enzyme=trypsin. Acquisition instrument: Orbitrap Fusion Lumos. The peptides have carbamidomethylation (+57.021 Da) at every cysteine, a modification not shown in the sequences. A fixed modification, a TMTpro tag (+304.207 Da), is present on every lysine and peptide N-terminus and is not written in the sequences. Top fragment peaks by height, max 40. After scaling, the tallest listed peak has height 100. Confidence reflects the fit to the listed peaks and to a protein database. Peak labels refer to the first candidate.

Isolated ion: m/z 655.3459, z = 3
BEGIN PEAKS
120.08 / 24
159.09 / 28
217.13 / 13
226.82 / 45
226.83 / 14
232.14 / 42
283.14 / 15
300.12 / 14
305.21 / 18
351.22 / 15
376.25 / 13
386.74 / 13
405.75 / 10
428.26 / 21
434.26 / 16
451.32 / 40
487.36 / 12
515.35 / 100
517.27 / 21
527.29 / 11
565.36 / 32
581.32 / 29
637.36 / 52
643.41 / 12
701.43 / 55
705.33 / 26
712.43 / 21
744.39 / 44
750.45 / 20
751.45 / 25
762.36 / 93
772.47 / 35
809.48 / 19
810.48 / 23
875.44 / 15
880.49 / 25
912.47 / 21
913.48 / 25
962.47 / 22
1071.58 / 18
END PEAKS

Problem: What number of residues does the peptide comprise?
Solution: Peptide length = 16 residues.

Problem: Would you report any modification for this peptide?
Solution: The answer is no.

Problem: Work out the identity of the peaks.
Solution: 232.14 = y2 | 517.27 = y5 | 705.33 = y7 | 762.36 = y8 | 875.44 = y9 | 962.47 = y10 | 515.35 = b2 | 701.43 = b3 | 772.47 = b4 | 1071.58 = b7-H2O | 487.36 = a2 | 159.09 = imm(W) | 305.21 = intact tag

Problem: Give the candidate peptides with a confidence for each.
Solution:
  PIWATESIGGMGLDGR | 99%

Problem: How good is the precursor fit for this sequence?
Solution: Theory gives m/z 655.3459; the error is then 0.0 ppm.

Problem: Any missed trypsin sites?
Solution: Missed sites: 0.

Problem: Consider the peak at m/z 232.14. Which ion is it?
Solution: m/z 232.14: y2, the last 2 residues (GR), charge 1+.